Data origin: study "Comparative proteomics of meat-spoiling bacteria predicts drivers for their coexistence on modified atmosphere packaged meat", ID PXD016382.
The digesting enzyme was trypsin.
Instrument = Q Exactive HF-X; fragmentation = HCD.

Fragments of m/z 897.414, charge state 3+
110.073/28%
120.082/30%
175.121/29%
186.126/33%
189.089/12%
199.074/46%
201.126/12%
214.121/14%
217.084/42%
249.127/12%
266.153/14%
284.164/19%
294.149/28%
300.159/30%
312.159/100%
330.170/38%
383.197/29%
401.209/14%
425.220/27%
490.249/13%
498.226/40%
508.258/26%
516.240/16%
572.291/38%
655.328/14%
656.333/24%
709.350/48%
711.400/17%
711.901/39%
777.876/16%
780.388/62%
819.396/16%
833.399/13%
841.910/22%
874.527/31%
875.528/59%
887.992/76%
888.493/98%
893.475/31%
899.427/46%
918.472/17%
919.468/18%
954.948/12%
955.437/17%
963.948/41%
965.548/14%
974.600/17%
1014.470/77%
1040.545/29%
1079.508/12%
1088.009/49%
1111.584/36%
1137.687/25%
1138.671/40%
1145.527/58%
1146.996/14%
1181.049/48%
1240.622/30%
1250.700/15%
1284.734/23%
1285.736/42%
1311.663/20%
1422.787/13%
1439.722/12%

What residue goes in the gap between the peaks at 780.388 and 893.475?
The interval measures 113.087 and matches leucine or isoleucine (L/I), residue mass 113.084.

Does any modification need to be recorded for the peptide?
The answer is no.

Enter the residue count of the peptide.
Residue count: 23.

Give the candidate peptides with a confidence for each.
ESIADFTEDQDQAEAFIAHFSYR, 0.99

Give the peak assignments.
[(312.159, "b3-H2O"), (1014.470, "y17++"), (780.388, "y6"), (1145.527, "y19++"), (1088.009, "y18++"), (1181.049, "y20++"), (709.350, "y5"), (899.427, "y15++"), (199.074, "b2-H2O"), (217.084, "b2"), (963.948, "y16++"), (498.226, "b5-H2O"), (572.291, "y4"), (330.170, "b3"), (1111.584, "y9"), (893.475, "y7"), (1240.622, "y10"), (300.159, "internal-IAD"), (120.082, "immonium F"), (383.197, "b4-H2O"), (1040.545, "y8"), (175.121, "y1"), (110.073, "immonium H"), (425.220, "y3"), (656.333, "y11++"), (841.910, "y14++"), (1311.663, "y11"), (955.437, "y16-NH3++"), (777.876, "y13++"), (516.240, "b5"), (401.209, "b4"), (833.399, "y14-NH3++"), (954.948, "y16-H2O++"), (1439.722, "y12"), (249.127, "internal-FT"), (189.089, "a2"), (201.126, "internal-SI")]

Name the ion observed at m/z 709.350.
m/z 709.350 is identified as y5, representing the last 5 residues (HFSYR), charge 1+.

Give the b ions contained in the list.
b2, b3, b4 and b5.

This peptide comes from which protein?
Glucose-6-phosphate 1-dehydrogenase (zwf, A0AB35FZT4, Leuconostoc gelidum), residues 61 to 83 (other genes whose proteins hold it: 1).

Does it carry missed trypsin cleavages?
There are none.